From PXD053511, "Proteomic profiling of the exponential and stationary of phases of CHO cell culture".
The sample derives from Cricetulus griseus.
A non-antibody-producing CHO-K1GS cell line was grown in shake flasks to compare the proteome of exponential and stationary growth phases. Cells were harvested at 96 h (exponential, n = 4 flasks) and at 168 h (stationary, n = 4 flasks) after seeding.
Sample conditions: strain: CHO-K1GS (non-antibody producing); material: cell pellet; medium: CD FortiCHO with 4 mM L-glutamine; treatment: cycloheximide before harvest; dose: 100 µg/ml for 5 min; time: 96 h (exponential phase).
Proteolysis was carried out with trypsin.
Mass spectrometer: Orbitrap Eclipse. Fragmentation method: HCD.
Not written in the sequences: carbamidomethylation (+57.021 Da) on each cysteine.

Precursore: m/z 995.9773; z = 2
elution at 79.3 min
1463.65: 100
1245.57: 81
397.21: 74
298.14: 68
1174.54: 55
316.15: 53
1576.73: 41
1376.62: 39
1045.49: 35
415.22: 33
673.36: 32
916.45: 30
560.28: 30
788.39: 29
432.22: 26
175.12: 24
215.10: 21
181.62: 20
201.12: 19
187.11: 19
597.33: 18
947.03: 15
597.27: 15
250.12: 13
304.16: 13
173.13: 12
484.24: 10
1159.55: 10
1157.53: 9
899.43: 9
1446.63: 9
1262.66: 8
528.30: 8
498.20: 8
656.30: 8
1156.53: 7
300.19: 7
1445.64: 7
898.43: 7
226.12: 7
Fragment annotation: y1 175.12, y2 304.16, y3 432.22, y4 560.28, y5 673.36, y6 788.39, y7 916.45, y8 1045.49, y9 1174.54, y10 1245.57, y11 1376.62, y12 1463.65, y13 1576.73, b2 215.10, b3 316.15, b4 415.22, b5 528.30, y7-H2O 898.43, y7-NH3 899.43, y9-H2O 1156.53, y12-H2O 1445.64, y12-NH3 1446.63, b3-H2O 298.14, b4-H2O 397.21, b6-H2O 597.33, a2 187.11, VT-CO internal 173.13, VT internal 201.12, VTV internal 300.19, y9-H2O iso1 1157.53
Top candidate: DVTVLSMAEEQDLQQER, 0.99
Mods: none
Calculated monoisotopic mass: 1989.9313 Da
Bond coverage: 15 of 16
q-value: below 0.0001
Neutral mass: 1989.940 Da
Residues whose order the peaks leave open: D1-V2